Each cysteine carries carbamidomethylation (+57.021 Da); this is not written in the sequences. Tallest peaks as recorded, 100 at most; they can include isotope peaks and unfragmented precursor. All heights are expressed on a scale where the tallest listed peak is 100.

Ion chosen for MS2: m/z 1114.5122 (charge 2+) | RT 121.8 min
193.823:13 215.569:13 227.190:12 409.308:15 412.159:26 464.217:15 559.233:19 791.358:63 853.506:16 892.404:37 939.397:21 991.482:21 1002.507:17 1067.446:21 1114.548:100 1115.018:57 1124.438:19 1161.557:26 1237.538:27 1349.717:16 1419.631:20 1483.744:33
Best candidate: [Gln->pyro-Glu]-QNWFWGHQGLVTPTEEGMK (0.99)
Modified residues: cyclisation to pyroglutamate on the N-terminus
Chemical formula: C102H142N26O29S
Monoisotopic mass: 2227.0157 Da
Precursor mass error: -2.6 ppm
Share of listed intensity explained: 54%
From protein: Cytochrome P450 4F11 (CYP4F11, Q9HBI6)
Location: 57-75
Taxon: Homo sapiens
Fragment annotation:
- y7, 791.36
- y8, 892.40
- y14, 1483.74
- b10, 1237.54
- y11, 1161.56
- b3, 412.16
- b8, 1067.45
- b7, 939.40
- y9, 991.48
- b12-H2O, 1419.63
- b4, 559.23
- y4, 464.22

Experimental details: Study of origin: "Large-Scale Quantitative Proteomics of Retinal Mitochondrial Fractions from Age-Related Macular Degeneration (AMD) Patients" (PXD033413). The sample material stems from Homo sapiens. Experimental condition: material: retinal pigment epithelium, organelle-enriched fraction; clinical group: no AMD (Minnesota Grading System stage 1). Enzymatic digestion was performed using trypsin. Source instrument: Orbitrap Fusion Lumos.